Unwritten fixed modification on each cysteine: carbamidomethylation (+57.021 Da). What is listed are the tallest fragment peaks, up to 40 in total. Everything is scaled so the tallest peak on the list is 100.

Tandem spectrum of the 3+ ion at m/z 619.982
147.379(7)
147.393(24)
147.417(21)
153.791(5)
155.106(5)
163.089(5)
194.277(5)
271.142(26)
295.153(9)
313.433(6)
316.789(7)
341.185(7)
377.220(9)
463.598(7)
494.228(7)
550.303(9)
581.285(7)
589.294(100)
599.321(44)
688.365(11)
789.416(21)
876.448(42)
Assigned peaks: 377.220 = y3; 589.294 = y5; 295.153 = y5(2+); 688.365 = y6; 789.416 = y7; 876.448 = y8; 271.142 = b3; 550.303 = b6-H2O
Candidates:
1. AAQISPAASNASTVPDTTR 90%
Bond coverage: 6 of 18; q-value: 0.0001; Observed mass: 1856.924 Da

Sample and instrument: The study's record names Spodoptera frugiperda and Trichoplusia ni. Experimental condition: strain: High Five; material: cells; extract: tryptic peptides, high pH reversed-phase prefractionated; method: MaxQuant Andromeda peak list, HCD FTMS. Cleavage enzyme: trypsin. These are deconvoluted peaks, so an ion of higher charge, the precursor included, can appear at its 1+ m/z.